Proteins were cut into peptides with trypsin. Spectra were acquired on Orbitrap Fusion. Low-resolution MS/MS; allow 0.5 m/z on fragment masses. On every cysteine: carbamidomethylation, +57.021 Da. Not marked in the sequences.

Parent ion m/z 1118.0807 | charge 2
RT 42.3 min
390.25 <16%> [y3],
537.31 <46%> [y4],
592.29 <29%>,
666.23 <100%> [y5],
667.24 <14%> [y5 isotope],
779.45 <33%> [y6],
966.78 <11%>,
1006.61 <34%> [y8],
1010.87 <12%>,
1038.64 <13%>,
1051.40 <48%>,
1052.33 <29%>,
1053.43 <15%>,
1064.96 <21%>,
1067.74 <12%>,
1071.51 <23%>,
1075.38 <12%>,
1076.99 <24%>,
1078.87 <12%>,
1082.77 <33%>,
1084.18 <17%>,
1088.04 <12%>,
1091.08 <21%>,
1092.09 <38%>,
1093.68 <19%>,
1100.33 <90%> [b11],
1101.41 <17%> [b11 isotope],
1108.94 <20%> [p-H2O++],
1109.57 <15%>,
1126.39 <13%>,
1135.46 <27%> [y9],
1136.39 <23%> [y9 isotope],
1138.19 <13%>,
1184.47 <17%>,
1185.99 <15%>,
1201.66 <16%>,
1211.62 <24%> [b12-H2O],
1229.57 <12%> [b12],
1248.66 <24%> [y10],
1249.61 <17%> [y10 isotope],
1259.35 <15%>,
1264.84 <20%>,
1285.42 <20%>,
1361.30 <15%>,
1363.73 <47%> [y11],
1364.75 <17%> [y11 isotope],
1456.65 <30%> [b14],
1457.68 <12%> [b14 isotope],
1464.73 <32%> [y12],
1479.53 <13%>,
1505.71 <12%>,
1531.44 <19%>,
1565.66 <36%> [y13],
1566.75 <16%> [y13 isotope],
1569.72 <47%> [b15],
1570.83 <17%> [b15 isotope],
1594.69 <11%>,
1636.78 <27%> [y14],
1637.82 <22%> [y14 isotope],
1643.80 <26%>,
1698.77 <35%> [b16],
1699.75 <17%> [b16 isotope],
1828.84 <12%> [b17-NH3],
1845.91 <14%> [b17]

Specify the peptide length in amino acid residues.
It contains 20 residues.

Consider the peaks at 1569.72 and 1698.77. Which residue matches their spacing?
The match is glutamate (E): gap 129.05, residue mass 129.04.

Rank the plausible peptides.
IALSDVATTDLENLIEFTNR
Estimated confidence: almost certain, 99%

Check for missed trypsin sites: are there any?
Zero missed sites.